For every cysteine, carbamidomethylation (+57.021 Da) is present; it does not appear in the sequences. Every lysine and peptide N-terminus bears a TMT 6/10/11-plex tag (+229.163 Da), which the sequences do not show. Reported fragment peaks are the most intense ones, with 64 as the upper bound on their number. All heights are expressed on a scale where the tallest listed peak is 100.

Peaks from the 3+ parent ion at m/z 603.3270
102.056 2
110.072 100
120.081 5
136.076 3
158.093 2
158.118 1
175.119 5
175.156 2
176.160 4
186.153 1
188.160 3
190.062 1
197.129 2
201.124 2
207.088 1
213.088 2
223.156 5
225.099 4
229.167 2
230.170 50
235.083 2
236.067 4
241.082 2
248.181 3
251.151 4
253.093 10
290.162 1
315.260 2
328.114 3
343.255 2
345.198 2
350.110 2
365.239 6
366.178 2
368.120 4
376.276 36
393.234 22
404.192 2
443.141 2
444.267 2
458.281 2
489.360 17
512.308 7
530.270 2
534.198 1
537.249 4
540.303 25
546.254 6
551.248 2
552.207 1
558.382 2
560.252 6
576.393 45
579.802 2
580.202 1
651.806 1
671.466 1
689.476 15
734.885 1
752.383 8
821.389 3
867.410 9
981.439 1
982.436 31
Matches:
1) YFPDDDHLSLK: 99%
Modified residues: only the fixed ones
Formula: C78[13C]8H128N16[15N]2O24
Error: +1.9 ppm
Backbone bonds with an ion: 9 of 10
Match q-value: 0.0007
Neutral mass: 1806.959 Da
Assignments:
m/z 110.072: immonium H
m/z 120.081: immonium F
m/z 136.076: immonium Y
m/z 201.124: internal-LS
m/z 213.088: internal-PD
m/z 223.156: internal-HL-CO
m/z 225.099: internal-DH-CO
m/z 230.170: intact tag
m/z 251.151: internal-HL
m/z 253.093: internal-DH
m/z 328.114: internal-PDD
m/z 365.239: a1
m/z 366.178: internal-DHL
m/z 368.120: internal-DDH
m/z 376.276: y1
m/z 393.234: b1
m/z 443.141: internal-PDDD
m/z 489.360: y2
m/z 512.308: a2
m/z 540.303: b2
m/z 551.248: b7-H2O^2
m/z 558.382: y3-H2O
m/z 560.252: b7^2
m/z 576.393: y3
m/z 580.202: internal-PDDDH
m/z 671.466: y4-H2O
m/z 689.476: y4
m/z 752.383: b4
m/z 867.410: b5
m/z 982.436: b6

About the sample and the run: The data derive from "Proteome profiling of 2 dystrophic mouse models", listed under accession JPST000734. The sample derives from Mus musculus. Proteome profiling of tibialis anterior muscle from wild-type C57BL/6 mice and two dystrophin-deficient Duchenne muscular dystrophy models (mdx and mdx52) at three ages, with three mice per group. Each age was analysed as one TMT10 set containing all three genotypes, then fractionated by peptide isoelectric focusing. The sample: strain: C57BL/6 background; material: tibialis anterior muscle; health: mixed: healthy and Duchenne muscular dystrophy models; time: 16 weeks of age; multiplexed genotypes: wild type, mdx, mdx52 (3 mice each); fraction: IEF fraction 40. Proteins were digested with trypsin. For these measurements the instrument was Q Exactive and fragmentation was done by HCD.